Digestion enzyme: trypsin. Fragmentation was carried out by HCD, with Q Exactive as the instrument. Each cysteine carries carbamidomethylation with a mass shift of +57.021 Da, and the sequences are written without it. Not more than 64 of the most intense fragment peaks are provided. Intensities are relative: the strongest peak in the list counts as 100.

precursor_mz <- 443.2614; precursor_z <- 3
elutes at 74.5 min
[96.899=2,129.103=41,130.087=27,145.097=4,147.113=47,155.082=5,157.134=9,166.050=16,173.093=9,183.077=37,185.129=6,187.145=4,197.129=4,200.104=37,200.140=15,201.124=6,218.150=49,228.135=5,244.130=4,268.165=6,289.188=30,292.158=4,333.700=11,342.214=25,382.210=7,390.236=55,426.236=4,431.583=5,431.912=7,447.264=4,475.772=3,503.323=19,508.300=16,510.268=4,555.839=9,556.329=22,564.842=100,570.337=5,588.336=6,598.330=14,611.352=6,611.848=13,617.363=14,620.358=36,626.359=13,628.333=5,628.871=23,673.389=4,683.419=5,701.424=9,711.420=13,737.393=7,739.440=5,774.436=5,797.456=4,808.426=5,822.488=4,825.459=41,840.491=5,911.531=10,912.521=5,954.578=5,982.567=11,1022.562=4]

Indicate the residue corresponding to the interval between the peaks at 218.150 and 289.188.
The residue mass of alanine (A) is 71.037, which matches the gap of 71.038.

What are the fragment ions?
147.113 [y1 +K] | 218.150 [y2 +A] | 289.188 [y3 +A] | 145.097 [y3²⁺] | 390.236 [y4 +T] | 503.323 [y5 +I] | 617.363 [y6 +N] | 508.300 [y9²⁺ +REL] | 564.842 [y10²⁺ +L] | 628.871 [y11²⁺ +Q] | 200.104 [b2 +AQ] | 598.330 [b5 +LRE] | 711.420 [b6 +L] | 825.459 [b7 +N] | 129.103 [y1-H2O] | 130.087 [y1-NH3] | 200.140 [y2-H2O] | 201.124 [y2-NH3] | 555.839 [y10-H2O²⁺] | 556.329 [y10-NH3²⁺] | 620.358 [y11-NH3²⁺] | 183.077 [b2-NH3] | 808.426 [b7-NH3] | 1022.562 [b9-NH3] | 570.337 [a5] | 683.419 [a6] | 155.082 [int(TA-H2O)] | 173.093 [int(TA)] | 228.135 [int(LN)] | 244.130 [int(TAA)]

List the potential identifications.
#1 AQLRELNITAAK, probability 99%

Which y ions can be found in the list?
y1, y2, y3, y4, y5, y6, y9, y10 and y11.